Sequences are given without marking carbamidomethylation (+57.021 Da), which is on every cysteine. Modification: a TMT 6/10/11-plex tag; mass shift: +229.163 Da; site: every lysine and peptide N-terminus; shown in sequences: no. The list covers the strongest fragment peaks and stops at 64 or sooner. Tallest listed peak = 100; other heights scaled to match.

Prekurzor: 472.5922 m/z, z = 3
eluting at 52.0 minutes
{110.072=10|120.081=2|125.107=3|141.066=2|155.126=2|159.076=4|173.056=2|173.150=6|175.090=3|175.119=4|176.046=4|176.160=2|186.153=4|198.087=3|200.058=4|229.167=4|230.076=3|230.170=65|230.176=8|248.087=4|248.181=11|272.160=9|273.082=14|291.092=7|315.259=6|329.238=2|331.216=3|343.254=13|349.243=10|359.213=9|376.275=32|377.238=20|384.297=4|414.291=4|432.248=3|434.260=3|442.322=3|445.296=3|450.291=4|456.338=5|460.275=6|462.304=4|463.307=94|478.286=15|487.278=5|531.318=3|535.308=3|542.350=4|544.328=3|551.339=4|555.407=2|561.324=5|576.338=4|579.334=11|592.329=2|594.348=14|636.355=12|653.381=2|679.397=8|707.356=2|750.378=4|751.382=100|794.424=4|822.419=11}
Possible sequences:
1) FTTGDAMSK, probability 99%
Modifications: only the fixed ones
Formula: C56[13C]8H104N12[15N]2O19S
Explained intensity: 68%
Cleavages seen: 8 of 8
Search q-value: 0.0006
Species: Homo sapiens
Residues the ladder does not order: none
Fragment assignments:
{110.072=10 (unknown)|120.081=2 (immonium F)|125.107=3 (unknown)|141.066=2 (internal-TG-H2O)|155.126=2 (unknown)|159.076=4 (internal-TG)|173.056=2 (internal-GD)|173.150=6 (unknown)|175.090=3 (unknown)|175.119=4 (unknown)|176.046=4 (unknown)|176.160=2 (unknown)|186.153=4 (unknown)|198.087=3 (unknown)|200.058=4 (unknown)|229.167=4 (unknown)|230.076=3 (unknown)|230.170=65 (whole tag)|230.176=8 (unknown)|248.087=4 (unknown)|248.181=11 (unknown)|272.160=9 (unknown)|273.082=14 (unknown)|291.092=7 (unknown)|315.259=6 (unknown)|329.238=2 (unknown)|331.216=3 (unknown)|343.254=13 (unknown)|349.243=10 (a(1)+)|359.213=9 (unknown)|376.275=32 (y(1)+)|377.238=20 (b(1)+)|384.297=4 (unknown)|414.291=4 (unknown)|432.248=3 (unknown)|434.260=3 (unknown)|442.322=3 (unknown)|445.296=3 (y(2)-H2O+)|450.291=4 (a(2)+)|456.338=5 (unknown)|460.275=6 (b(2)-H2O+)|462.304=4 (unknown)|463.307=94 (y(2)+)|478.286=15 (b(2)+)|487.278=5 (unknown)|531.318=3 (unknown)|535.308=3 (unknown)|542.350=4 (unknown)|544.328=3 (unknown)|551.339=4 (a(3)+)|555.407=2 (unknown)|561.324=5 (b(3)-H2O+)|576.338=4 (y(3)-H2O+)|579.334=11 (b(3)+)|592.329=2 (unknown)|594.348=14 (y(3)+)|636.355=12 (b(4)+)|653.381=2 (unknown)|679.397=8 (unknown)|707.356=2 (unknown)|750.378=4 (unknown)|751.382=100 (b(5)+)|794.424=4 (a(6)+)|822.419=11 (b(6)+)}

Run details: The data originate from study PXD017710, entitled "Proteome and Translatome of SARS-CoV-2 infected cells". Sample origin: Homo sapiens. Sample conditions: run type: fraction series; material: cells; fraction: 5. Enzymatic digestion was performed using trypsin. Run on Q Exactive HF, fragmented with HCD.